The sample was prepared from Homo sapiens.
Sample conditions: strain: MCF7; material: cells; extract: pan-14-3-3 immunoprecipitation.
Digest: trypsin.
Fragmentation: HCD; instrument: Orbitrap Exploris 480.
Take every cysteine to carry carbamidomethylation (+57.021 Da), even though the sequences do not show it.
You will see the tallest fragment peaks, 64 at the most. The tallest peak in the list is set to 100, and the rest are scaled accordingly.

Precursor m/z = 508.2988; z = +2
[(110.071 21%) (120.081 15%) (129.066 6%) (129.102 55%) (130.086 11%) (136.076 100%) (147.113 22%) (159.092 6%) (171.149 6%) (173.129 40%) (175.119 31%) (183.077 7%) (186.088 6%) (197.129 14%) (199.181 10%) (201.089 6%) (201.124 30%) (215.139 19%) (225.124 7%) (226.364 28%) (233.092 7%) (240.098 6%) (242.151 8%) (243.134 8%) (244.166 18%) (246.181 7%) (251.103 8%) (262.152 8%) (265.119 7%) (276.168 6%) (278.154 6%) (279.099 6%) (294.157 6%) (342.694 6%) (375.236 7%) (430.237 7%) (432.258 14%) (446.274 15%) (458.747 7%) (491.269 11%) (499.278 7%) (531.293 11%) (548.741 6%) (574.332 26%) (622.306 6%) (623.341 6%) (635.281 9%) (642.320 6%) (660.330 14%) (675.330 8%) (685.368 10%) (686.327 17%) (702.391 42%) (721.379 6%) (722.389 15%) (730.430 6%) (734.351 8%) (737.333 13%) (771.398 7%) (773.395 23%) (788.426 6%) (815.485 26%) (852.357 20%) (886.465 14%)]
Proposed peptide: SLIQQAVTR
Conf.: almost certain, 99%
Next best: none
Formula: C43H78N14O14; Calculated mass: 1014.5822 Da; Error: +0.8 ppm; Explained intensity: 23%; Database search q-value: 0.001; Organism: Homo sapiens; Observed mass: 1014.583 Da; Termini: one end was not made by the enzyme
What each peak is: y6 = 702.391, a2 = 173.129, y1 = 175.119, b2 = 201.124, y5 = 574.332, y4 = 446.274, y6-NH3 = 685.368, y3 = 375.236, y2 = 276.168, y6-H2O^2 = 342.694